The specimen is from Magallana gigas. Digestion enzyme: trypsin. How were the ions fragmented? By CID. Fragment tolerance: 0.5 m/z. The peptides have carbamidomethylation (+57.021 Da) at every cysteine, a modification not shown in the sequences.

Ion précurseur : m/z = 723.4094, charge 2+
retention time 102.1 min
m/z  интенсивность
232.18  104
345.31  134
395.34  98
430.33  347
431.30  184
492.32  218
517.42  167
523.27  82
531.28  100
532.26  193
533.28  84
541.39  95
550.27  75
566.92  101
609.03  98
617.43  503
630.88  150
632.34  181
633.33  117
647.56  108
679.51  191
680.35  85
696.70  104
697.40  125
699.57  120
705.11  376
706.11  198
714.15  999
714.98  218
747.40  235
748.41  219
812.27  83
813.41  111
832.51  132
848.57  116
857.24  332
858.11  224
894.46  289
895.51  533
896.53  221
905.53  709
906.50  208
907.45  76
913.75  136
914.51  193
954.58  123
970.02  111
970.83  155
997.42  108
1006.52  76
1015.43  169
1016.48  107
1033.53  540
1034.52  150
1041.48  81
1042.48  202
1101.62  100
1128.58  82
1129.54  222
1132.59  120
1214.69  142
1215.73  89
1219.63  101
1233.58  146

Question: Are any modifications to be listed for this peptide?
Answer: No, nothing to report.

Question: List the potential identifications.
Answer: LVTVQGENLFLGR (0.99)

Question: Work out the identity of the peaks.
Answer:
232.18	y2
345.31	y3
395.34	b4-H2O
492.32	y4
517.42	y9^2+
523.27	b5-H2O
541.39	b5
566.92	y10^2+
617.43	y11^2+
714.15	prec-H2O^2+
848.57	y7
905.53	y8
906.50	y8 iso1
954.58	b9
1033.53	y9
1034.52	y9 iso1
1101.62	b10
1132.59	y10
1214.69	b11
1215.73	b11 iso1
1233.58	y11